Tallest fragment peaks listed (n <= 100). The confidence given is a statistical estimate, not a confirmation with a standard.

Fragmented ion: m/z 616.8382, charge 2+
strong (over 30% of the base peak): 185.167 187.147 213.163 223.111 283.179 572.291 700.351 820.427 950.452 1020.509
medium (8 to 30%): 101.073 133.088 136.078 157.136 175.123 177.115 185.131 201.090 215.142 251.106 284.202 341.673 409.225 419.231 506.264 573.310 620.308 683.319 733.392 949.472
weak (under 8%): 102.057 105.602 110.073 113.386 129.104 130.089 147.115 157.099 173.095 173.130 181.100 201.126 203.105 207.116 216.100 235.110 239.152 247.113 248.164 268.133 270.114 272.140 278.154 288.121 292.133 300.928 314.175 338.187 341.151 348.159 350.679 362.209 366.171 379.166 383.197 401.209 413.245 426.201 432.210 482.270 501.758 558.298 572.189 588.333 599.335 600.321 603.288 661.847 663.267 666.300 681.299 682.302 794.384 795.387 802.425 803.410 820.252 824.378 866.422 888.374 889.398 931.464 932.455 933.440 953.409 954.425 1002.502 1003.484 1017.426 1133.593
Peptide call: VLAESINSGNTK, probability 0.99
PTMs: none; Chemical formula: C51H89N15O20; Theoretical neutral mass: 1231.6408 Da; Explained intensity: 42%; Backbone bonds with an ion: 11 of 11; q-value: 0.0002; Source protein: L,D-transpeptidase family protein (RAK27_03105, A0AAW9JY63); Protein's organism: Carnobacterium maltaromaticum; Precursor neutral mass: 1231.662 Da
Fragment ions:
ion	m/z
y1+	147.115
y2+	248.164
y3+	362.209
y4+	419.231
y5+	506.264
y6+	620.308
y7+	733.392
y8+	820.427
y9+	949.472
y10+	1020.509
y11+	1133.593
b2+	213.163
b3+	284.202
b4+	413.245
y1-H2O+	129.104
y1-NH3+	130.089
y9-H2O+	931.464
y10-H2O+	1002.502
y10-NH3+	1003.484
y10-H2O++	501.758
y11-H2O++	558.298
b5-H2O+	482.270
a2+	185.167
int AES-H2O	270.114
int AES	288.121
int LAE	314.175
int LAES	401.209
imm(E)	102.057

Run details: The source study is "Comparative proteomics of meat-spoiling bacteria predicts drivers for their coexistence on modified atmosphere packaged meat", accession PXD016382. The sample: material: bacterial cells; medium: meat simulation medium; time: exponential growth phase. Protease for the digest: trypsin. MS instrument: Q Exactive HF-X | fragmentation: HCD.